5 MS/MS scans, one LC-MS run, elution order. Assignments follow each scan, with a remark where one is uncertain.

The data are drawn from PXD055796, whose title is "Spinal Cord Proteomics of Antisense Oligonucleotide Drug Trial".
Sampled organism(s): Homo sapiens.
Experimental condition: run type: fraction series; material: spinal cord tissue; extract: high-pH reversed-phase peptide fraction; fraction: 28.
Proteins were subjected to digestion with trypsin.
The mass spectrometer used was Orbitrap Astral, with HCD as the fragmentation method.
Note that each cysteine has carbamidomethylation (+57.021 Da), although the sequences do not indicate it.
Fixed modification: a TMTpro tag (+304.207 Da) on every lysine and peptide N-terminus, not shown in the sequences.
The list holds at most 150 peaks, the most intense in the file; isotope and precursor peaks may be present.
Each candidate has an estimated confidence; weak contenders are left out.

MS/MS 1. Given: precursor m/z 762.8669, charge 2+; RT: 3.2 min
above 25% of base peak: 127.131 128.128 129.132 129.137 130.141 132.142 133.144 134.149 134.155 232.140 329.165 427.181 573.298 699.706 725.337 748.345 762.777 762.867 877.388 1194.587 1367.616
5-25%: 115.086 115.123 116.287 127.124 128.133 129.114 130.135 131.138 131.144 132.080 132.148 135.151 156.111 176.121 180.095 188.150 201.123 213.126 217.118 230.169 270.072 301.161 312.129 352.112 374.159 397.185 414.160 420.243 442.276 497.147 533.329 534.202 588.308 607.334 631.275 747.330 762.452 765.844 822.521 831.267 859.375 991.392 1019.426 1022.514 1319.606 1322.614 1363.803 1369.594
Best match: DIDECLQN[+0.9840]GR (prob. 0.95)
Share of listed intensity explained: 54%
Assigned peaks: reporter 127.124 | reporter 127.131 | reporter 128.128 | reporter 128.133 | immonium R 129.114 | reporter 129.132 | reporter 129.137 | reporter 130.135 | reporter 130.141 | reporter 131.138 | reporter 131.144 | reporter 132.142 | reporter 132.148 | reporter 133.144 | reporter 134.149 | reporter 134.155 | reporter 135.151 | y2 232.140 | b1 420.243 | b2 533.329 | y5 588.308 | y6 748.345 | precursor++ 762.867 | y7-H2O 859.375 | y7 877.388

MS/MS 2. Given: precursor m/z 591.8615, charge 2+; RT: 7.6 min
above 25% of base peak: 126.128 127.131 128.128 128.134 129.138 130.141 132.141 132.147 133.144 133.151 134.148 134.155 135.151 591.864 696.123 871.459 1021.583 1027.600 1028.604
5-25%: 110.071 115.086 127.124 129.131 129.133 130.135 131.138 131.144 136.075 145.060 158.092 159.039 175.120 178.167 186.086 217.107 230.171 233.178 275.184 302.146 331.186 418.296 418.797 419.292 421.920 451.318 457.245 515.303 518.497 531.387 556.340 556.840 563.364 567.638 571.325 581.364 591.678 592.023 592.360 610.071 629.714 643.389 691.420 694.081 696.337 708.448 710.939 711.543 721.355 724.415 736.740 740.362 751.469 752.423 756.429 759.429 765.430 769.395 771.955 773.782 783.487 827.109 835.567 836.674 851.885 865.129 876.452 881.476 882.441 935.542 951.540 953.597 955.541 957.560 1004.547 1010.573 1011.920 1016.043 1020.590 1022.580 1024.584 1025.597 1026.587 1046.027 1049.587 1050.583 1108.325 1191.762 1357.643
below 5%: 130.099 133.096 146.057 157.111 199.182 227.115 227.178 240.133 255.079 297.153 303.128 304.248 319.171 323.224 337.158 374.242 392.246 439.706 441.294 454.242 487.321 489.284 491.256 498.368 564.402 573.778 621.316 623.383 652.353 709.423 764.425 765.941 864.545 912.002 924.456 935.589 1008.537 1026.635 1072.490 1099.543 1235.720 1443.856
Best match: LLYGLSGR (prob. 0.40)
Assigned peaks: reporter 126.128 | reporter 127.124 | reporter 127.131 | reporter 128.128 | reporter 128.134 | reporter 129.131 | reporter 129.133 | reporter 129.138 | reporter 130.135 | reporter 130.141 | reporter 131.138 | reporter 131.144 | reporter 132.141 | reporter 132.147 | reporter 133.144 | reporter 133.151 | reporter 134.148 | reporter 134.155 | reporter 135.151 | immonium Y 136.075 | y1-NH3 158.092 | y1 175.120 | y3-NH3 302.146 | y3 319.171 | b1 418.296 | y5 489.284 | b2 531.387 | precursor++ 591.864 | precursor++ 13C 592.360 | y6 652.353 | b4 751.469 | y7 765.430 | b5 864.545

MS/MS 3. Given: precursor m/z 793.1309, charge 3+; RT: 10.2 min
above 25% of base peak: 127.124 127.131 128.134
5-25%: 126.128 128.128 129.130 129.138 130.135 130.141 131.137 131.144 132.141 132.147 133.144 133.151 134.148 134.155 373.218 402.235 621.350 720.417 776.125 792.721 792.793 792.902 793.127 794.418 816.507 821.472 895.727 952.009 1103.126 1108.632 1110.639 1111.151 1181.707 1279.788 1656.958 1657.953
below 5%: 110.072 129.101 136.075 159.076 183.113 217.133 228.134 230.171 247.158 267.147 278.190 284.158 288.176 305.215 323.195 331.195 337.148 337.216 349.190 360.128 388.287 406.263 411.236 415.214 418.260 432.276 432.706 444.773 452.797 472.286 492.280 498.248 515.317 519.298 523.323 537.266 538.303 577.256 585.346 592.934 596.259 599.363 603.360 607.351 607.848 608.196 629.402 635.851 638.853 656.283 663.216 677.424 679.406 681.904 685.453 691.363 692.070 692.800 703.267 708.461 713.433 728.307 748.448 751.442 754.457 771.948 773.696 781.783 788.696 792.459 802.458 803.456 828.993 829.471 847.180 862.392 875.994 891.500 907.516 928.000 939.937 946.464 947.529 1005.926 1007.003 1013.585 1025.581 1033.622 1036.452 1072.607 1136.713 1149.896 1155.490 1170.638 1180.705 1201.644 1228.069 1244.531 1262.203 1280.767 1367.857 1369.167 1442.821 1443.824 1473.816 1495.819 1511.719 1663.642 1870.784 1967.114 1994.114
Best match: TSQVTLYVFEKVPTR selected as M+1 (prob. 0.99)
Share of listed intensity explained: 57%
Assigned peaks: reporter 126.128 | reporter 127.124 | reporter 127.131 | reporter 128.128 | reporter 128.134 | reporter 129.130 | reporter 129.138 | reporter 130.135 | reporter 130.141 | reporter 131.137 | reporter 131.144 | reporter 132.141 | reporter 132.147 | reporter 133.144 | reporter 133.151 | reporter 134.148 | reporter 134.155 | immonium Y 136.075 | y4-NH3++ 228.134 | tag ion 305.215 | y3 373.218 | b1 406.263 | y5++ 452.797 | y4 472.286 | b3 621.350 | b4 720.417 | precursor+++ 792.793 | precursor+++ 13C 793.127 | b5 821.472 | y11++ 828.993 | y6 1033.622 | y7 1180.705 | y7 13C 1181.707 | y9 1442.821 | y9 13C 1443.824 | y11 1656.958 | y11 13C 1657.953

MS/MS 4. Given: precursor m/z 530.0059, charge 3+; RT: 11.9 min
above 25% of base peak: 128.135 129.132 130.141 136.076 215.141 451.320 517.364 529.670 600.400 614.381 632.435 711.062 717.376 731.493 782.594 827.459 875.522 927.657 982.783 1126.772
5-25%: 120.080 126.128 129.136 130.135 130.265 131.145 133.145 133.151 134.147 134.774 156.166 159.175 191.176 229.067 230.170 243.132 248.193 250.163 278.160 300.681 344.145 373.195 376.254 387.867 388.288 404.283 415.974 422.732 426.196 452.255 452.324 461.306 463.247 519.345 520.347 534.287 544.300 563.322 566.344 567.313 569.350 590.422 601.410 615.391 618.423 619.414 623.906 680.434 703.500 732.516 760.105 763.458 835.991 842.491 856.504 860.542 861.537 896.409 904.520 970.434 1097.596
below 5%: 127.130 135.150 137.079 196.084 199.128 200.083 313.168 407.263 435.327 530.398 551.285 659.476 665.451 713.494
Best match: VLTLELYK selected as M+1 (prob. 0.99)
Share of listed intensity explained: 45%
Assigned peaks: reporter 126.128 | reporter 127.130 | reporter 128.135 | reporter 129.132 | reporter 129.136 | reporter 130.135 | reporter 130.141 | reporter 131.145 | reporter 133.145 | reporter 133.151 | reporter 134.147 | reporter 135.150 | immonium Y 136.076 | immonium Y 13C 137.079 | b1 404.283 | y1 451.320 | y1 13C 452.324 | b2 517.364 | precursor+++ 529.670 | a3 590.422 | b3-H2O 600.400 | y2 614.381 | b3 618.423 | a4 703.500 | b4-H2O 713.494 | b4 731.493 | y4 856.504 | b5 860.542

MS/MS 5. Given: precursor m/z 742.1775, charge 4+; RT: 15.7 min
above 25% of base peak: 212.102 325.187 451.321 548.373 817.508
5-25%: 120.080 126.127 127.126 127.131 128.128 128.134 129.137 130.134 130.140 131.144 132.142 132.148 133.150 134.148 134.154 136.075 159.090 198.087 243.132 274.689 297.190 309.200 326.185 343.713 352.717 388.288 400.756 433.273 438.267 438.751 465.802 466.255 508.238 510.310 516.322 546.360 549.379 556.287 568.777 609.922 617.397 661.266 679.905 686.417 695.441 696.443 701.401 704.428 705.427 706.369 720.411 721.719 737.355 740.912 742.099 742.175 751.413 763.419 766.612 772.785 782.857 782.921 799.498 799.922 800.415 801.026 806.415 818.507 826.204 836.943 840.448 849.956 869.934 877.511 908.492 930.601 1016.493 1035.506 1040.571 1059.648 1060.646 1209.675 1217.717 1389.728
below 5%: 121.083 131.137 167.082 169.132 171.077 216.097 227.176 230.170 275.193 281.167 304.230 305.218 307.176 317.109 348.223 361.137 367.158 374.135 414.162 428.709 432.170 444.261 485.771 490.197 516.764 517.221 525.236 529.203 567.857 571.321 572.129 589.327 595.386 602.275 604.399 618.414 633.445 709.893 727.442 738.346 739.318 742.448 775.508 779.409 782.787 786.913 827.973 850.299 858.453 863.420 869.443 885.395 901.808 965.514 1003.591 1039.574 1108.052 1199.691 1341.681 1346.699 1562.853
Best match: QLASLLEGTSDQSVVIPNLFPK selected as M+1 (prob. 0.99)
Share of listed intensity explained: 47%
Assigned peaks: immonium F 120.080 | immonium F 13C 121.083 | reporter 126.127 | reporter 127.126 | reporter 127.131 | reporter 128.128 | reporter 128.134 | reporter 129.137 | reporter 130.134 | reporter 130.140 | reporter 131.137 | reporter 131.144 | reporter 132.142 | reporter 132.148 | reporter 133.150 | reporter 134.148 | reporter 134.154 | y2++ 274.689 | y2++ 13C 275.193 | internal IPN 325.187 | y3++ 348.223 | internal GTSD 361.137 | internal TSDQ 432.170 | b1 433.273 | y1 451.321 | y6++ 510.310 | b2 546.360 | y2 548.373 | y2 13C 549.379 | b3 617.397 | b4-H2O 686.417 | y3 695.441 | y3 13C 696.443 | b4 704.428 | b4 13C 705.427 | b5-H2O 799.498 | b5 817.508 | b5 13C 818.507 | b6 930.601 | b7 1059.648 | b7 13C 1060.646 | b9-H2O 1199.691 | b9 1217.717